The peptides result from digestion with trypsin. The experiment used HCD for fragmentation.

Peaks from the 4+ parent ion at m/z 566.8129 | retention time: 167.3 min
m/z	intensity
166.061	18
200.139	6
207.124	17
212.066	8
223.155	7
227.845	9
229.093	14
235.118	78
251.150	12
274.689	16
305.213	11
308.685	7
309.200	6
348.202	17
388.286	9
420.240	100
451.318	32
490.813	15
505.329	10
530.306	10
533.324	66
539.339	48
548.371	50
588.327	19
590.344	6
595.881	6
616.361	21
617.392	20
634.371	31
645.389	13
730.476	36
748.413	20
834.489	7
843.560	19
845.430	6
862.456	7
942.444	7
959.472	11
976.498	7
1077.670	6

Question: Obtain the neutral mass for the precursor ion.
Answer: Take the m/z, subtract 1.00728, multiply what remains by 4, and you get 2263.222 Da.

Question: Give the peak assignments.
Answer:
451.318	y1+ +K[TMTpro]
548.371	y2+ +P
274.689	y2++
588.327	y7++
420.240	b1+ +[TMTpro]-D
533.324	b2+ +L
634.371	b3+ +T
748.413	b4+ +N
862.456	b5+ +N
976.498	b6+ +N
617.392	y3-H3PO4+
309.200	y3-H3PO4++
730.476	y4-H3PO4+
843.560	y5-H3PO4+
490.813	y6-H3PO4++
1077.670	y7-H3PO4+
539.339	y7-H3PO4++
595.881	y8-H3PO4++
616.361	b3-H2O+
845.430	b5-NH3+
959.472	b6-NH3+
505.329	a2+
207.124	int PH-CO
223.155	int HL-CO
229.093	int NN
235.118	int PH
251.150	int HL
348.202	int IPH
305.213	whole tag

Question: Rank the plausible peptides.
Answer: [TMTpro]-DLTNNNIPHLLS[Phospho]PK[TMTpro]
How sure: 0.99

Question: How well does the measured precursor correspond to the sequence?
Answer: The calculated value is m/z 566.8128, and the resulting error is +0.1 ppm.